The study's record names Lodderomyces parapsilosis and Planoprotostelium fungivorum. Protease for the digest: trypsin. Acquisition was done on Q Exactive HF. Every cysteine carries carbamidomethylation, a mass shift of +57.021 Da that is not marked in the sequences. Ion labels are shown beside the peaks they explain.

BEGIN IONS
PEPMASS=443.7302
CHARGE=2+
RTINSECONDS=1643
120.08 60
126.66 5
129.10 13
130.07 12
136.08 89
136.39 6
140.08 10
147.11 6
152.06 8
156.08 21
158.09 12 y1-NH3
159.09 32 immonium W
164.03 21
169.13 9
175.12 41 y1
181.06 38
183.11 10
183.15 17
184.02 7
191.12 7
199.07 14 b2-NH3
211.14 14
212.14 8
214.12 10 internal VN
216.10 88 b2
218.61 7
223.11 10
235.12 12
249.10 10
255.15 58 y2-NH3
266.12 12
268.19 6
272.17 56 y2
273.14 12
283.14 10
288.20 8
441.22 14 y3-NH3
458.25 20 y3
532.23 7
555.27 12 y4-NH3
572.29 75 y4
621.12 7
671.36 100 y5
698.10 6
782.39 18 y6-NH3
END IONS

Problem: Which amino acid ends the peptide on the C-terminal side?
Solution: Arginine, R.

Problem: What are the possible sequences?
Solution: SQVNWPR
Confidence in the match: very strong, 99%

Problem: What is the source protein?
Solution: Uncharacterized protein (PROFUN_00855, A0A2P6P050, Planoprotostelium fungivorum), residues 2004 to 2010.

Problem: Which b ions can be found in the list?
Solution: b2.

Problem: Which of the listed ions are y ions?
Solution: y1, y2, y3, y4 and y5.